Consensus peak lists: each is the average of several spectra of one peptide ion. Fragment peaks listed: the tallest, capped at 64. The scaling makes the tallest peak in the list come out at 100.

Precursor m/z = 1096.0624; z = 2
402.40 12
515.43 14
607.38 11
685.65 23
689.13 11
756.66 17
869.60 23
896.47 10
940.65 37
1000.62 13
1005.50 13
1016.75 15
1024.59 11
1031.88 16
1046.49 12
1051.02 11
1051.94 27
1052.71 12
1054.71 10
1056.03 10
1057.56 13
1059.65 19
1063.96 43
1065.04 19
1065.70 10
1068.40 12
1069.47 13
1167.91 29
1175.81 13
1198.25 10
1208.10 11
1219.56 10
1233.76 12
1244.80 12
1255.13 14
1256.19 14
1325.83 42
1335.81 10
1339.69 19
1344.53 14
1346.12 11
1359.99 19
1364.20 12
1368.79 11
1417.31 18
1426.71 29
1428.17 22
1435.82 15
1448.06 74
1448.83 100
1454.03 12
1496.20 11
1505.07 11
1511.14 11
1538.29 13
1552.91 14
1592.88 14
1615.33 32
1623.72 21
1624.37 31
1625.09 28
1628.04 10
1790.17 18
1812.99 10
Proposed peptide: M[Oxidation]FNDDVQGTAGVAIAGLLGAVR, fairly high, 90%
Theoretical neutral mass: 2190.1103 Da; Intensity explained: 23%; Protein's organism: Arabidopsis thaliana; Residues whose order the peaks leave open: M1-D5, G8-T9, A10-V12, G16-L17, G19-R22
Peak labels: {"402.40": "y4", "515.43": "y5", "685.65": "y7", "756.66": "y8", "869.60": "y9", "940.65": "y10", "1024.59": "b9", "1167.91": "y13", "1233.76": "b12-H2O", "1325.83": "y15", "1435.82": "b14", "1454.03": "y16", "1552.91": "y17", "1790.17": "b18"}

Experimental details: The analysed material came from Arabidopsis thaliana. Dissociation method: CID. Fragment masses are of low resolution, good to about 0.5 m/z.